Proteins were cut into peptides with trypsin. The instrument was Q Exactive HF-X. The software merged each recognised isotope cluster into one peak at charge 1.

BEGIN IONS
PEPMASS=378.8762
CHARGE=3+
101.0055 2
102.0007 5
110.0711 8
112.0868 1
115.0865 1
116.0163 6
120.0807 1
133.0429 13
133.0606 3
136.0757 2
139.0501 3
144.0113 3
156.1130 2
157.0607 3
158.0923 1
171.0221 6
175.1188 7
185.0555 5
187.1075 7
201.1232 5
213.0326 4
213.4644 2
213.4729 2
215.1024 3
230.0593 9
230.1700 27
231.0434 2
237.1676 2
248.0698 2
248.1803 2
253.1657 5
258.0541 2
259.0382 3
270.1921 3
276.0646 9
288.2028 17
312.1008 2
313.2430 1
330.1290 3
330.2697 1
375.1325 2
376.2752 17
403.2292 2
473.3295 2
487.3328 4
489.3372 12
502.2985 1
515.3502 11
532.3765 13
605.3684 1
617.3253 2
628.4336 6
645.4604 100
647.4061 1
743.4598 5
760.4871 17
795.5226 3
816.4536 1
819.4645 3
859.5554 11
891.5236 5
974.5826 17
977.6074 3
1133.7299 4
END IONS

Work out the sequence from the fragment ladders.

Precursor (3+) at m/z 378.8762: neutral mass 1133.607 Da.

y-ion ladder, read starting at the C-terminus, from H2O plus a proton (19.018):
y1 376.2752: +357.2574 = K(+229.16)
y2 532.3765: +156.1013 = R
y3 645.4604: +113.0839 = L/I
y4 760.4871: +115.0267 = D
y5 859.5554: +99.0683 = V
y6 974.5826: +115.0272 = D
Last y ion to MH+: 160.03 = C(+57.02)

b series from the N-terminal end, starting value H+ (1.007):
b2 276.0646: +275.0573 = a gap consistent with C(+57.02) + D
b3 375.1325: +99.0679 = V

Peptide: C[Carbamidomethyl]DVDIRK[TMT6plex] | calculated mass: 1133.607 Da. Telling L from I takes more than these masses.

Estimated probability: 0.99
Peak labels:
* 645.46 = y3
* 230.17 = whole tag
* 974.58 = y6
* 760.49 = y4
* 376.28 = y1
* 133.04 = a1
* 532.38 = y2
* 859.56 = y5
* 515.35 = y2-NH3
* 276.06 = b2
* 187.11 = internal DV-CO
* 628.43 = y3-NH3
* 743.46 = y4-NH3
* 270.19 = internal IR
* 215.10 = internal DV
* 330.13 = internal DVD
* 248.07 = a2
* 258.05 = b2-H2O
* 375.13 = b3
* 112.09 = R-NH3 immonium